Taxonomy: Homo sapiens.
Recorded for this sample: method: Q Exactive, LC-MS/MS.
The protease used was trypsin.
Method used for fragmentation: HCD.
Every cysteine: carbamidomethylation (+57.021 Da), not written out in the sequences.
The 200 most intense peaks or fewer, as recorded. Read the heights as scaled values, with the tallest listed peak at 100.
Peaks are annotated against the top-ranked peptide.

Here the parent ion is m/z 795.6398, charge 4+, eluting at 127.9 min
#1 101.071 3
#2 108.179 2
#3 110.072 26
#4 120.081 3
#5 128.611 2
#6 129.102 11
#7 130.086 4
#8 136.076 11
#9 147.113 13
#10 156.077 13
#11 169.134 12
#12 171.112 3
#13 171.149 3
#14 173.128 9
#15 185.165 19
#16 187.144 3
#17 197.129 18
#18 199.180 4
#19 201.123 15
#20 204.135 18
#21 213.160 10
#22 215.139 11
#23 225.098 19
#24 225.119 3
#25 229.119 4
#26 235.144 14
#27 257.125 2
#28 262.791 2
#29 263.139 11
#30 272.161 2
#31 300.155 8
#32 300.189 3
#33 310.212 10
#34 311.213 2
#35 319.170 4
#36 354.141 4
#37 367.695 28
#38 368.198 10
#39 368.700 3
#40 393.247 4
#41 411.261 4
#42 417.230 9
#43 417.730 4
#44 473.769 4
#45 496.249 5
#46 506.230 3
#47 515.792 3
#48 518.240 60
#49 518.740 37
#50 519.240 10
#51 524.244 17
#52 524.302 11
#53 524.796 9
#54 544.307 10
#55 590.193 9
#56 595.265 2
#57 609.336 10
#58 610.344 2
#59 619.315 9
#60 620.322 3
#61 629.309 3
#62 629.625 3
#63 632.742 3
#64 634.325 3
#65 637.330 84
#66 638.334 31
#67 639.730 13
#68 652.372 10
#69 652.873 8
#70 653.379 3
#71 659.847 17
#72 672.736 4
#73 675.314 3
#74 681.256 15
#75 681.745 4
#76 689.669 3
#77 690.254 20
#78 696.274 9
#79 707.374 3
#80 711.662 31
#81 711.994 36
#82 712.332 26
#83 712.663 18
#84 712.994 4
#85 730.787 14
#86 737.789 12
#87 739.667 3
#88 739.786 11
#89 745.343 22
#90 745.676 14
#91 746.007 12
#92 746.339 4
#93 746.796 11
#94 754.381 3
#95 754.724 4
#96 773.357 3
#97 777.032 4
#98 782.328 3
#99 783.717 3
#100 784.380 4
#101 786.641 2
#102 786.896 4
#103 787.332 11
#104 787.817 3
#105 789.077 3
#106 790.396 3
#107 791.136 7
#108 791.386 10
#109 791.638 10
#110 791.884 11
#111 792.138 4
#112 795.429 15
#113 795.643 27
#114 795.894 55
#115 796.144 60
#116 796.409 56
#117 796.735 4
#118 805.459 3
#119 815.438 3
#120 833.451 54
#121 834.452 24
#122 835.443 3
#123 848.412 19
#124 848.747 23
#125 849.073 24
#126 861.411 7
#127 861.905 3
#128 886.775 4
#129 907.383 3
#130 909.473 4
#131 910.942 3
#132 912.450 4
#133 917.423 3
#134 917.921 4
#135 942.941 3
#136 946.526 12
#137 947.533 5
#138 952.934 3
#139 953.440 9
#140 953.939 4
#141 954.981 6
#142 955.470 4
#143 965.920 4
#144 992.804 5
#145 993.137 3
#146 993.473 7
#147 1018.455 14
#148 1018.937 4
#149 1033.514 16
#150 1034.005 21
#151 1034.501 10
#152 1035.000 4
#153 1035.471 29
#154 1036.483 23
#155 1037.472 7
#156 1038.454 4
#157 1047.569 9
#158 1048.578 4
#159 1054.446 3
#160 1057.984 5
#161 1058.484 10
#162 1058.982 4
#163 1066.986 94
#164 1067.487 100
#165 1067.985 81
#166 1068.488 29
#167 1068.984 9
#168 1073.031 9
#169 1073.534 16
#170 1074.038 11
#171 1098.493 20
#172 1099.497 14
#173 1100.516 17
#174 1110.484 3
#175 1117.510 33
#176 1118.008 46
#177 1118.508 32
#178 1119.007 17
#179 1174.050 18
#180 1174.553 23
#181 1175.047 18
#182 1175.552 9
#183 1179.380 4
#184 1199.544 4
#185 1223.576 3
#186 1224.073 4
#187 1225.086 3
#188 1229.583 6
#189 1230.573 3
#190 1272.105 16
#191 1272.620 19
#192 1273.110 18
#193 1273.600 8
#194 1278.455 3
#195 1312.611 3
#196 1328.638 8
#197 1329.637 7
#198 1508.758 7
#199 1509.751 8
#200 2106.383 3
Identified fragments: y1 +K (147.113); y2 +G (204.135); y9 (1035.471); y9^2 (518.240); y16^2 (917.423); y17^2 +A (952.934); y18^2 +M (1018.455); y19^2 +P (1066.986); y19^3 (711.662); y20^2 +T (1117.510); y20^3 (745.343); y21^2 +I (1174.050); y22^2 +V (1223.576); y23^2 +P (1272.105); y23^3 (848.412); y24^2 +L (1328.638); b2 +HS (225.098); b3 +E (354.141); b5 +GL (524.244); b6 +L (637.330); b6^2 (319.170); b7^2 +P (367.695); b8 +V (833.451); b8^2 (417.230); b9 +I (946.526); b9^2 (473.769); b10 +T (1047.569); b10^2 (524.302); b20^2 (1073.031); b27^3 (992.804); y1-H2O (129.102); y1-NH3 (130.086); y19-H2O^2 (1057.984); y19-NH3^2 (1058.484); b5-H2O (506.230); b6-H2O (619.315); b8-H2O (815.438); a5 (496.249); a6 (609.336); a8 (805.459); precursor-H2O^4 (791.136); precursor-NH3^4 (791.386); precursor^4 (795.643); internal PV-CO (169.134); internal GL (171.112); internal VI-CO (185.165); internal IT-CO (187.144); internal PV (197.129); internal VE-CO (201.123); internal VI (213.160); internal IT (215.139); internal VE (229.119); internal EGL (300.155); internal LPV (310.212); internal PVIT (411.261); imm(Q) (101.071); imm(H) (110.072); internal LPV isotope (311.213); b7^2 isotope (368.198); b7^2 2nd isotope (368.700); b8^2 isotope (417.730); y9^2 isotope (518.740); y9^2 2nd isotope (519.240); a6 isotope (610.344); b6-H2O isotope (620.322); b6 isotope (638.334); y19^3 isotope (711.994); y19^3 2nd isotope (712.332); y19^3 3rd isotope (712.663); y20^3 isotope (745.676); y20^3 2nd isotope (746.007); y20^3 3rd isotope (746.339); precursor-NH3^4 isotope (791.638); precursor-NH3^4 2nd isotope (791.884); precursor-NH3^4 3rd isotope (792.138); precursor^4 isotope (795.894); precursor^4 2nd isotope (796.144); b8 isotope (834.452); y23^3 isotope (848.747); y16^2 isotope (917.921); b9 isotope (947.533); b27^3 isotope (993.137); b27^3 2nd isotope (993.473); y9 isotope (1036.483); b10 isotope (1048.578); y19-NH3^2 isotope (1058.982); y19^2 isotope (1067.487); y19^2 2nd isotope (1067.985); y19^2 3rd isotope (1068.488); b20^2 isotope (1073.534); b20^2 2nd isotope (1074.038); y20^2 isotope (1118.008); y20^2 2nd isotope (1118.508); y20^2 3rd isotope (1119.007); y21^2 isotope (1174.553); y21^2 2nd isotope (1175.047); y21^2 3rd isotope (1175.552); y22^2 isotope (1224.073)
Best candidate: HSEGLLPVITPMAGNQRVEDPARSCMEGK
Estimated probability: 90%
Competing matches: none
Mods: only the fixed ones
Chemical formula: C132H219N41O44S3
Calculated monoisotopic mass: 3178.5322 Da
Precursor error: -0.7 ppm
Intensity explained: 70%
Protein's organism: Homo sapiens
Measured neutral mass: 3178.530 Da
Stretches of unproven order: H1-S2, G4-L5, G14-D20, P21-E27